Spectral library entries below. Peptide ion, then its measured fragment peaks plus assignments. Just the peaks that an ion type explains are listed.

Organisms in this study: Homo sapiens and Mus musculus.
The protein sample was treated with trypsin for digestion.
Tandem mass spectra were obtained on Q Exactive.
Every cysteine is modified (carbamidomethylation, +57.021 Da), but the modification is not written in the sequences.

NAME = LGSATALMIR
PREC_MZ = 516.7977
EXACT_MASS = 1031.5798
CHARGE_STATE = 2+
[86.097,100] = imm L/I
[131.081,7] = SA-CO internal
[143.118,10] = a2
[145.061,3] = GS internal
[145.097,2] = AT-CO internal
[159.076,8] = SA internal
[171.113,25] = b2
[173.092,4] = AT internal
[175.119,12] = y1
[240.134,13] = b3-H2O
[242.112,3] = SAT-H2O internal
[258.145,13] = b3
[260.124,2] = SAT internal
[271.177,3] = y2-NH3
[288.203,5] = y2
[311.171,6] = b4-H2O
[343.705,2] = y6-H2O 2+
[352.710,2] = y6 2+
[379.223,3] = y7-H2O 2+
[402.218,2] = y3-NH3
[419.243,13] = y3
[422.738,15] = y8-H2O 2+
[451.248,5] = y9-H2O 2+
[483.258,2] = b6-H2O
[507.791,3] = prec-H2O 2+
[532.329,22] = y4
[603.364,27] = y5
[704.411,41] = y6
[775.449,15] = y7
[844.474,3] = y8-H2O
[862.481,17] = y8
[901.489,6] = y9-H2O
[919.503,34] = y9
Confidence: firm